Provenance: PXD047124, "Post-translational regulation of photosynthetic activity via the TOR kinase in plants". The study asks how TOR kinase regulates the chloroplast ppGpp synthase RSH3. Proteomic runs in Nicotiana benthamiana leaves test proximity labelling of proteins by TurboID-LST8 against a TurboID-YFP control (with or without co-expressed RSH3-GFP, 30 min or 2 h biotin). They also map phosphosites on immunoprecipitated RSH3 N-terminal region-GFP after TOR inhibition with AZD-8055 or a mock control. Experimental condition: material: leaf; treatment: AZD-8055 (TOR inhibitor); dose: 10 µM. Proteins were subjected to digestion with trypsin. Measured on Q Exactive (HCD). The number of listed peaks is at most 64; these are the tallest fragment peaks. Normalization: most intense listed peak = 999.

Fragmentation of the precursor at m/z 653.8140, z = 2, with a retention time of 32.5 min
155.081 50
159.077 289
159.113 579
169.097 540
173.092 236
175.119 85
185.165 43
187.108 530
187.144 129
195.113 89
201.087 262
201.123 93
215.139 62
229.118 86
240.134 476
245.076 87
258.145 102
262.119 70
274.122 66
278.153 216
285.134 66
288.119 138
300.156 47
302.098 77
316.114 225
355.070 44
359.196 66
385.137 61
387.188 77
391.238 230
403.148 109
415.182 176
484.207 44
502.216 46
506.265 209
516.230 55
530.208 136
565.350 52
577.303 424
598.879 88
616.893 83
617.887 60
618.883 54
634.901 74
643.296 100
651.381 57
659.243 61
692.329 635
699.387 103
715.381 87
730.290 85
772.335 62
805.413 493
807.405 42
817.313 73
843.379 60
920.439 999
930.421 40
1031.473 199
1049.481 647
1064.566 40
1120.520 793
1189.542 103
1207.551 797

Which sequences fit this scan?
VSAEDLDADLMK
Match probability: 99%
Other possibilities: -

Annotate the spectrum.
y_2 (278.153), y_3 (391.238), y_4 (506.265), y_5 (577.303), y_6 (692.329), y_7 (805.413), y_8 (920.439), y_9 (1049.481), y_10 (1120.520), y_11 (1207.551), b_2 (187.108), b_3 (258.145), b_4 (387.188), b_5 (502.216), y_9-H2O (1031.473), y_11-H2O (1189.542), b_2-H2O (169.097), b_3-H2O (240.134), b_5-H2O (484.207), a_2 (159.113), a_4 (359.196), int(SA) (159.077), int(AE-CO) (173.092), int(AE) (201.087), int(DL-CO) (201.123), int(DL) (229.118), int(ED) (245.076), int(SAE) (288.119), int(LDA) (300.156), int(DAD) (302.098), int(AED) (316.114), int(SAED) (403.148), int(DLDA) (415.182)